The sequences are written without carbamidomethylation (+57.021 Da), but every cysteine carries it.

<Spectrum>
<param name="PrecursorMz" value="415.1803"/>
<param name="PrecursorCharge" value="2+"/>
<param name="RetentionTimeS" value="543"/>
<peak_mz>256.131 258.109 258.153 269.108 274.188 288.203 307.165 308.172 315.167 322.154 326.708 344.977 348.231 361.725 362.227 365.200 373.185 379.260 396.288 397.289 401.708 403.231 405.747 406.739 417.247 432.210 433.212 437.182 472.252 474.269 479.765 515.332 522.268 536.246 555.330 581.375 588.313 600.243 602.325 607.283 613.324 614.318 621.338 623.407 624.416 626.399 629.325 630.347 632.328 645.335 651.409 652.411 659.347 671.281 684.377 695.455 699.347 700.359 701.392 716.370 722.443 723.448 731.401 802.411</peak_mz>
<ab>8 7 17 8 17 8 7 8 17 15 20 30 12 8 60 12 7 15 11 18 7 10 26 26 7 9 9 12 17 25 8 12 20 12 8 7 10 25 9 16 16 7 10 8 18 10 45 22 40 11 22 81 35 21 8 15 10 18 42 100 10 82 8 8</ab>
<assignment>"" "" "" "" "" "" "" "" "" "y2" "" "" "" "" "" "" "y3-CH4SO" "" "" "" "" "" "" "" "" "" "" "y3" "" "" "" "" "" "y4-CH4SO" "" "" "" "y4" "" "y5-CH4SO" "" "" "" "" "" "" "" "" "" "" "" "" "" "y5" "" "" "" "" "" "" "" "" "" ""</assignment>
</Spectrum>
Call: ASAYDM(ox)R (high, 90%)
Modified residues: oxidation on M6; Formula: C33H52N10O13S; Bonds covered: 4 of 6; Organism: Myxococcus xanthus

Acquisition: Sampled organism(s): Myxococcus xanthus. Sample details: material: cells; treatment: biotin 100 µM and cephalexin 35 µg/ml; time: 4 h; medium: 1% CTT liquid medium; extract: streptavidin enrichment of biotinylated proteins, on-bead tryptic digest. The peptides result from digestion with trypsin. Instrument used: Orbitrap Exploris 480. Fragmentation used: HCD.